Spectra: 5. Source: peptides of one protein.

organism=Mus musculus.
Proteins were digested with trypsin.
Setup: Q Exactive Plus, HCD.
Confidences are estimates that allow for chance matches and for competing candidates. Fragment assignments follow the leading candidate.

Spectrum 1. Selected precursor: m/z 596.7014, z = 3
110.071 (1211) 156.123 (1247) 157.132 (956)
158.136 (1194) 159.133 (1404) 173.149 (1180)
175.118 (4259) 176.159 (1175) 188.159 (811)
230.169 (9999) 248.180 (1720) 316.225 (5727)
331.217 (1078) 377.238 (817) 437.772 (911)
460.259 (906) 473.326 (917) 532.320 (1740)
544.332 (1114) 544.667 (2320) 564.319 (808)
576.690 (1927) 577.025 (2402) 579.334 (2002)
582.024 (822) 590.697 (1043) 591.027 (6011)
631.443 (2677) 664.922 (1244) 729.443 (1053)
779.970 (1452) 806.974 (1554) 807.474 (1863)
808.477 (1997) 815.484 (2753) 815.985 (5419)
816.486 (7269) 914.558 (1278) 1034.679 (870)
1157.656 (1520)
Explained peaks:
175.118: y(1)
631.443: y(3)
316.225: y(3)++
914.558: y(6)
664.922: y(8)++
729.443: y(9)++
331.217: b(1)
460.259: b(2)
437.772: b(4)++
1157.656: b(7)
579.334: b(7)++
590.697: precursor-H2O+++
591.027: precursor-NH3+++
544.332: internal EGK(tmt)
230.169: cleaved tag
Rank 1: (tmt)-TEGK(tmt)PADVK(tmt)R
Reliability: confident
Competing matches: none

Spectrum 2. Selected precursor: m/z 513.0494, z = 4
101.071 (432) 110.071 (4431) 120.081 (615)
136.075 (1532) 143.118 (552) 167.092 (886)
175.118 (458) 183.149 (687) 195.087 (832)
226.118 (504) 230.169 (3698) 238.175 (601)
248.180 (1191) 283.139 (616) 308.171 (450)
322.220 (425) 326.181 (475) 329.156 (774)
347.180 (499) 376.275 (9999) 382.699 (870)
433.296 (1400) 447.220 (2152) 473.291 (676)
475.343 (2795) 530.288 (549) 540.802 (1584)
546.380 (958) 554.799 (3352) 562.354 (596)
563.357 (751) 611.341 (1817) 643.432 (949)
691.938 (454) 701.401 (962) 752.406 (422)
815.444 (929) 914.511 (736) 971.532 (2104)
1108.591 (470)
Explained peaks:
376.275: y(1)
475.343: y(2)
238.175: y(2)++
546.380: y(3)
473.291: b(3)
701.401: b(5)
815.444: b(6)
914.511: b(7)
971.532: b(8)
1108.591: b(9)
554.799: b(9)++
611.341: b(10)++
752.406: b(14)++
167.092: internal GH-CO
195.087: internal GH
226.118: internal PAG
283.139: internal PAGG
308.171: internal GHL
110.071: H immonium
230.169: cleaved tag
Rank 1: (tmt)-VGSLDNVGHLPAGGAVK(tmt)
Reliability: confident
Competing matches: none

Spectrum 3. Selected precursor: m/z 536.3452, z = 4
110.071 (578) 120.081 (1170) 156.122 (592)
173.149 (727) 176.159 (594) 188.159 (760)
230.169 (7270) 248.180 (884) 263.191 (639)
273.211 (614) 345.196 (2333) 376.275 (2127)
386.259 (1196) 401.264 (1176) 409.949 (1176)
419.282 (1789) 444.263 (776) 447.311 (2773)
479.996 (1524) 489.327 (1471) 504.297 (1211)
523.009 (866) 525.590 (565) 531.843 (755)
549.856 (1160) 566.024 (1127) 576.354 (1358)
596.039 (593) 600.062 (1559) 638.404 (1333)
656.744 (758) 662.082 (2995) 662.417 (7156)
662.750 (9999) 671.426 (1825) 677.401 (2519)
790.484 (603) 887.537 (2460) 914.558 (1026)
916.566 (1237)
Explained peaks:
376.275: y(1)
447.311: y(2)
576.354: y(3)
677.401: y(4)
790.484: y(5)
887.537: y(6)
671.426: y(8)++
600.062: y(10)+++
345.196: b(1)
444.263: b(2)
401.264: b(3)++
419.282: b(5)+++
489.327: b(7)+++
523.009: b(8)+++
566.024: b(9)+++
662.417: y(8)-H2O++
531.843: precursor-H2O++++
230.169: cleaved tag
Rank 1: (tmt)-DVK(tmt)PK(tmt)PITEAK(tmt)
Reliability: confident
Competing matches: none

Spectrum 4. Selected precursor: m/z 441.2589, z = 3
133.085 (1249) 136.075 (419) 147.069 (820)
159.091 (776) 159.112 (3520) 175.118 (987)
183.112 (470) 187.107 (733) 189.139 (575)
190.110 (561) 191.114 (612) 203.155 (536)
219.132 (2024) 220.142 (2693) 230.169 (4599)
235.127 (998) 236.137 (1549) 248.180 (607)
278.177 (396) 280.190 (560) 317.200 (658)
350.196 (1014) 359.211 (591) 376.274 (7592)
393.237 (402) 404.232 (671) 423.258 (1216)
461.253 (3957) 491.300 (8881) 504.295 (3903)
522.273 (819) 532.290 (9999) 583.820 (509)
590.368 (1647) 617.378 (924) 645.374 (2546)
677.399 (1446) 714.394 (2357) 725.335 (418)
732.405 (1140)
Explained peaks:
376.274: y(1)
491.300: y(2)
590.368: y(3)
677.399: y(4)
317.200: b(1)
404.232: b(2)
461.253: b(3)
532.290: b(4)
645.374: b(5)
732.405: b(6)
714.394: b(6)-H2O
504.295: a(4)
617.378: a(5)
159.112: internal SV-CO
187.107: internal SV
230.169: cleaved tag
Rank 1: (tmt)-SSGALSVDK(tmt)
Reliability: confident
Competing matches: none

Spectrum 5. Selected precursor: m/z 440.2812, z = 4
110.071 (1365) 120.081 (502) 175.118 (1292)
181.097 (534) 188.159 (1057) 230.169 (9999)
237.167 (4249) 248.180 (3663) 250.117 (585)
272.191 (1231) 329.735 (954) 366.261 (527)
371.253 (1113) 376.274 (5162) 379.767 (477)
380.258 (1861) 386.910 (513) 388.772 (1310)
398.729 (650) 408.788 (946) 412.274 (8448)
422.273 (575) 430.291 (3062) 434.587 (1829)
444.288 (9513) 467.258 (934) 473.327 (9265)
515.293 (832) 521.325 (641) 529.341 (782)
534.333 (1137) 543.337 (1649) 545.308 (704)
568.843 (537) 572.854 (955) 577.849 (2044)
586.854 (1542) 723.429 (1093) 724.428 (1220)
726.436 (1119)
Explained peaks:
376.274: y(1)
473.327: y(2)
237.167: y(2)++
329.735: b(2)++
380.258: b(3)++
444.288: b(4)++
543.337: b(6)++
586.854: b(7)++
371.253: b(3)-H2O++
534.333: b(6)-H2O++
577.849: b(7)-H2O++
230.169: cleaved tag
Rank 1: (tmt)-AK(tmt)TQPTSLPK(tmt)
Reliability: confident
Competing matches: none

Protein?
Microtubule-associated protein 4 (Map4, P27546).

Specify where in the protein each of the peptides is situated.
AKTQPTSLPK (688-697), DVKPKPITEAK (743-753), TEGKPADVKR (812-821), SSGALSVDK (871-879), VGSLDNVGHLPAGGAVK (1044-1060).

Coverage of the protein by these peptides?
57 of 1125 residues covered (5%).